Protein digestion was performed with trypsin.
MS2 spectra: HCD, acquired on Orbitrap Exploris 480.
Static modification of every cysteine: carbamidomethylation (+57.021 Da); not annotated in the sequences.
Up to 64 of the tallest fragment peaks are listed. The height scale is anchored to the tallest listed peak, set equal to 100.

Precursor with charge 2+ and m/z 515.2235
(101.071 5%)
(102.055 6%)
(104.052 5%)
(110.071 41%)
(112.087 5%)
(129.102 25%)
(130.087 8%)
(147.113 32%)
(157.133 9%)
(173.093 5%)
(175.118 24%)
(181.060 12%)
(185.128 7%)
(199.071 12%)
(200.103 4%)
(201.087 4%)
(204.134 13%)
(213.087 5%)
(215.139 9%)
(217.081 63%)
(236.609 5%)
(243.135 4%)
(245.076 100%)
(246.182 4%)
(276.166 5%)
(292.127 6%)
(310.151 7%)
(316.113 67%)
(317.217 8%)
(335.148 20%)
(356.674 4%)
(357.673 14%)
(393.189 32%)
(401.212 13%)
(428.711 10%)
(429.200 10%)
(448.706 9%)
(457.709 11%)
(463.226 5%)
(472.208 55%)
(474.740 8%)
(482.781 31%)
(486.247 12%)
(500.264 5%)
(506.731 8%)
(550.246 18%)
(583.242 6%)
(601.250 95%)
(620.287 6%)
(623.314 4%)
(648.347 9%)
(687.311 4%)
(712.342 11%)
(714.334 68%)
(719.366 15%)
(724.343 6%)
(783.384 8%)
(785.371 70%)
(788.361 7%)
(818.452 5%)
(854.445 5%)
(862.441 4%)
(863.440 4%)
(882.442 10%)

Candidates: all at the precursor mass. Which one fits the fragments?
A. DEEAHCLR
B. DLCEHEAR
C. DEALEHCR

DEALEHCR, option C.

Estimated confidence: 99%
Ions assigned: 102.055 imm(E) | 110.071 imm(H) | 112.087 imm(R-NH3) | 157.133 int(AL-CO) | 173.093 int(EA-CO) | 175.118 y1 | 185.128 int(AL) | 201.087 int(EA) | 215.139 int(LE-CO) | 217.081 a2 | 243.135 int(LE) | 245.076 b2 | 292.127 y4-H2O^2+ | 316.113 b3 | 335.148 y2 | 357.673 y5^2+ | 393.189 y6^2+ | 429.200 b4 | 448.706 y7-H2O^2+ | 457.709 y7^2+ | 472.208 y3 | 583.242 y4-H2O | 601.250 y4 | 714.334 y5 | 785.371 y6